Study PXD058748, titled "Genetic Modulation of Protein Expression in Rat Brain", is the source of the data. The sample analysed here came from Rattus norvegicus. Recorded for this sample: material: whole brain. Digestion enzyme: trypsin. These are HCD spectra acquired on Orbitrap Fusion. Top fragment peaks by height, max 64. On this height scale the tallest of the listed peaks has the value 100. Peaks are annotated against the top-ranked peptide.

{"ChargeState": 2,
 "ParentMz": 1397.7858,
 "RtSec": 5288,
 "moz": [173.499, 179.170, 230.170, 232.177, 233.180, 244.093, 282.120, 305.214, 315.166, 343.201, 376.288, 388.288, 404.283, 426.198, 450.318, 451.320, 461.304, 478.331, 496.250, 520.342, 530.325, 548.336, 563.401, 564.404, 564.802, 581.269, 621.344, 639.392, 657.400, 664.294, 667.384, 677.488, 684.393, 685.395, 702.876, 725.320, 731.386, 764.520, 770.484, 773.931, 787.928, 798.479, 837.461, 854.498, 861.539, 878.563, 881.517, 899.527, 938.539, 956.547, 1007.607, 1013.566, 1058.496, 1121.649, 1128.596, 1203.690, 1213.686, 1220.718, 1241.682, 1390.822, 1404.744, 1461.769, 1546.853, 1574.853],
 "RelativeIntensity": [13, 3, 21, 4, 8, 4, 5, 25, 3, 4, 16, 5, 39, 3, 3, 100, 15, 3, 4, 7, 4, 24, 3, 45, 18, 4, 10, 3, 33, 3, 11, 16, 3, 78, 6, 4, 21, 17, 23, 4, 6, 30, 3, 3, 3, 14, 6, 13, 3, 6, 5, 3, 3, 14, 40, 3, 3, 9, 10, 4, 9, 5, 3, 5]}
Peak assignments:
y1 +K[+304.2071] 451.320
y2 +I 564.404
y3 +L 677.488
y4 +S 764.520
y5 +N 878.563
y6 +E 1007.607
y7 +N 1121.649
y8 +V 1220.718
y10 +GI 1390.822
b1 +[+304.2071]-V 404.283
b2 +G 461.304
b3 +S 548.336
b4 +H 685.395
b5 +I 798.479
b6 +T 899.527
b7 +G 956.547
b8 +G 1013.566
b9 +D 1128.596
b10 +I 1241.682
b10^2 621.344
b11 +Y 1404.744
b11^2 702.876
b12 +G 1461.769
b12^2 731.386
b13 +I 1574.853
b13^2 787.928
b14^2 +V 837.461
y5-NH3 861.539
y8-NH3 1203.690
b3-H2O 530.325
b4-H2O 667.384
b6-H2O 881.517
b7-H2O 938.539
a1 376.288
a3 520.342
a4 657.400
a5 770.484
a10 1213.686
a13 1546.853
NE internal 244.093
GSH internal 282.120
NSL internal 315.166
tag ion 305.214
Matches: {"[+304.2071]-VGSHITGGDIYGIVNENSLIK[+304.2071]": "99%"}
Intensity explained: 85%
Protein: V-type proton ATPase catalytic subunit A (Atp6v1a, A0A1W2Q641)
Protein's organism: Rattus norvegicus
Precursor neutral mass: 2793.557 Da
Order not shown by the fragments: none